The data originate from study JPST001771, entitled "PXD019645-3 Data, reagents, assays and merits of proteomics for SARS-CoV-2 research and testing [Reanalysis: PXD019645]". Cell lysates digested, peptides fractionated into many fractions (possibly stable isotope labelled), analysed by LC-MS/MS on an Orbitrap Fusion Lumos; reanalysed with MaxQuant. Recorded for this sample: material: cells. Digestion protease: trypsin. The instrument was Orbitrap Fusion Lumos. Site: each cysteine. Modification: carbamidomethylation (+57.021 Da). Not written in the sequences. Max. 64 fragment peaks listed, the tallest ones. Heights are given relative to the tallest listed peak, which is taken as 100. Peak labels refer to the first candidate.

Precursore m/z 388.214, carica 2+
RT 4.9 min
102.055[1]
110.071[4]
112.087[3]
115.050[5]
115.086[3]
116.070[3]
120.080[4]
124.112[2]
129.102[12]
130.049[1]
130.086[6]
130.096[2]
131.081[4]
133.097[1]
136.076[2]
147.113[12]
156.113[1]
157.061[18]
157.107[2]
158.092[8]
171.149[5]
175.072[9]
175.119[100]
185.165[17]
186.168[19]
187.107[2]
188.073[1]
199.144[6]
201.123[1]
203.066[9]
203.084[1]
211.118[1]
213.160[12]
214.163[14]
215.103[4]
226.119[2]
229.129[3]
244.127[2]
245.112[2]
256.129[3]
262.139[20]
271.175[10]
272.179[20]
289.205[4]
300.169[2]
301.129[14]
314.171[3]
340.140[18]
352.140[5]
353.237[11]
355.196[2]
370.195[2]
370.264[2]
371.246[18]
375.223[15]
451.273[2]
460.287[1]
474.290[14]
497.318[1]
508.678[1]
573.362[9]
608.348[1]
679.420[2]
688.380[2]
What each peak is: y1+ +K = 147.113, y2+ +D = 262.139, y3+ +L = 375.223, y4+ +V = 474.290, y5+ +V = 573.362, y6+ +D = 688.380, b2+ +SD = 203.066, y1-H2O+ = 129.102, y1-NH3+ = 130.086, y2-H2O+ = 244.127, y2-NH3+ = 245.112, a2+ = 175.072, DVV internal = 314.171
Peptide: SDVVLDK
ID confidence: confident
Elemental formula: C33H58N8O13 | Bond coverage: 6 of 6 | Residues the ladder does not order: none